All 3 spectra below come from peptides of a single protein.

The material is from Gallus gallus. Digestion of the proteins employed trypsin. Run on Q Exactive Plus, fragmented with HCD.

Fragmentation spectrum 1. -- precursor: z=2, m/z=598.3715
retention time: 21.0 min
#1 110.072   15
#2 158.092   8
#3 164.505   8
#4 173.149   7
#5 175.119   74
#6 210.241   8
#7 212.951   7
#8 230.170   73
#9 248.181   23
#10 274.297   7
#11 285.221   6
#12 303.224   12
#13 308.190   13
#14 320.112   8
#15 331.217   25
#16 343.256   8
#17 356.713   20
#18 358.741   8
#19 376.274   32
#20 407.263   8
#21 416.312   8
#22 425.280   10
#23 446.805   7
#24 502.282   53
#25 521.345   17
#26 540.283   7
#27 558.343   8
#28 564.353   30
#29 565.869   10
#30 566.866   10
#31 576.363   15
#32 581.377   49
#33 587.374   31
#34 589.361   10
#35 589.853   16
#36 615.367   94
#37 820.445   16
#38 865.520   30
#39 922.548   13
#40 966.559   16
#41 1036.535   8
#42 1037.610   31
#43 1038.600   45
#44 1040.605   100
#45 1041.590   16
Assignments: 158.09 y(1)-NH3; 175.12 y(1); 230.17 cleaved tag; 303.22 a(1); 331.22 b(1); 407.26 internal PPLV; 502.28 b(3); 564.35 y(5)-NH3; 581.38 y(5); 587.37 a(4); 589.36 prec-H2O^2; 589.85 prec-NH3^2; 615.37 b(4); 865.52 y(8); 922.55 b(7)
Suggested sequence: (tmt)-TGNIPPLVR (0.98)

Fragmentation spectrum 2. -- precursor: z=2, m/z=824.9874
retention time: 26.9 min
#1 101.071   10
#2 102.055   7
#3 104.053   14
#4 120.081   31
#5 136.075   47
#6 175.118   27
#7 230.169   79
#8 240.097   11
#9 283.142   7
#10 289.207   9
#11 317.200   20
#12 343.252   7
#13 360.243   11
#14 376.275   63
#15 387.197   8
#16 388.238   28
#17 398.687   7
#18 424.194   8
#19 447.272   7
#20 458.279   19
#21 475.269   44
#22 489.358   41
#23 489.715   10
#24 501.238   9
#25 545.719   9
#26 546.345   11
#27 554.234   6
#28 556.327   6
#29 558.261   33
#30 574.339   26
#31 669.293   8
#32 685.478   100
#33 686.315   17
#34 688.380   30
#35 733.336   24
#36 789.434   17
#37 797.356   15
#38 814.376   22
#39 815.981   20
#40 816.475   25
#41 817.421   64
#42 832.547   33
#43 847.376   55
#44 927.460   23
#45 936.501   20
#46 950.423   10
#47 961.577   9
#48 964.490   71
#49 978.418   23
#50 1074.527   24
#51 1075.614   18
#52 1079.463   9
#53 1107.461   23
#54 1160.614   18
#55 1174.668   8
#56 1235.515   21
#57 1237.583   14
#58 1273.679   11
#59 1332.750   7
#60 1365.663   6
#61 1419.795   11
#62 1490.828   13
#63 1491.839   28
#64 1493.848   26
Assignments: 102.06 Imm-E; 120.08 Imm-F; 230.17 cleaved tag; 289.21 a(1); 317.20 b(1); 360.24 a(2); 376.28 y(1); 388.24 b(2); 447.27 a(3); 475.27 b(3); 489.36 y(2); 546.35 a(4); 556.33 b(4)-H2O; 574.34 b(4); 685.48 y(4); 688.38 b(5); 815.98 prec-H2O^2; 816.48 prec-NH3^2; 817.42 b(6); 832.55 y(5); 936.50 a(7); 964.49 b(7); 1160.61 b(9)
Suggested sequence: (tmt)-SASVNEFPVLK(tmt) (0.99)

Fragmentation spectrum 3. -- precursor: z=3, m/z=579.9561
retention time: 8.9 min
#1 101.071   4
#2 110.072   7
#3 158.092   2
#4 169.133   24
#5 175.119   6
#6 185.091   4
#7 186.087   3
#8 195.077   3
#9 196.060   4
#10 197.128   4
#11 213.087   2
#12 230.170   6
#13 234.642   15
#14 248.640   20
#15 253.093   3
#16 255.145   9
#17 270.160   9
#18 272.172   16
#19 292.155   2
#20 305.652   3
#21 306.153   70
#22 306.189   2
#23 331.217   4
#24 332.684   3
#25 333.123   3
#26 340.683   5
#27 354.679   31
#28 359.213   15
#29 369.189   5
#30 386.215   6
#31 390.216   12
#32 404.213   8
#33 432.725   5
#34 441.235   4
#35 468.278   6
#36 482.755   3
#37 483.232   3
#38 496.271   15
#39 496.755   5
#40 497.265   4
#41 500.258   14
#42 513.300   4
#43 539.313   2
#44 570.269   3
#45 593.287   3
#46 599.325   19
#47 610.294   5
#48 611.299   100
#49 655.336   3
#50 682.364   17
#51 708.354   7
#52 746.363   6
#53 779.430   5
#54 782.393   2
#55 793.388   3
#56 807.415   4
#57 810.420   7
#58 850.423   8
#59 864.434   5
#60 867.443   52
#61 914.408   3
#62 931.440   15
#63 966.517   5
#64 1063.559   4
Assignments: 101.07 Imm-Q; 110.07 Imm-H; 158.09 y(1)-NH3; 169.13 internal PV-CO; 175.12 y(1); 185.09 internal DP-CO; 186.09 internal GQ; 197.13 internal PV; 213.09 internal DP; 230.17 cleaved tag; 248.64 b(2)^2; 253.09 internal HD; 255.15 y(2)-NH3; 272.17 y(2); 306.15 b(3)^2; 331.22 a(1); 333.12 internal GQM(ox); 354.68 b(4)^2; 359.21 b(1); 369.19 y(3)-NH3; 386.22 y(3); 404.21 b(5)^2; 432.73 b(6)^2; 468.28 a(2); 483.23 y(4)-NH3; 496.27 b(2); 496.76 b(7)^2; 500.26 y(4); 570.27 b(8)^2; 593.29 b(3)-H2O; 599.33 y(5); 611.30 b(3); 682.36 y(6)-CH4SO; 708.35 b(4); 746.36 y(6); 779.43 a(5); 807.42 b(5); 810.42 y(7)-CH4SO; 864.43 b(6); 867.44 y(8)-CH4SO; 914.41 y(8)-NH3; 931.44 y(8); 966.52 y(9)-CH4SO; 1063.56 y(10)-CH4SO
Suggested sequence: (tmt)-EHDPVGQM(ox)VNNPR (0.99)

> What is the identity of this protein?
Exportin-2 (CSE1L, A0A8V0ZVB3).

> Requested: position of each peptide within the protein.
SASVNEFPVLK (488-498), TGNIPPLVR (715-723), EHDPVGQMVNNPR (930-942).

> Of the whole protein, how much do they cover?
In residues: 33 of 988, or 3%.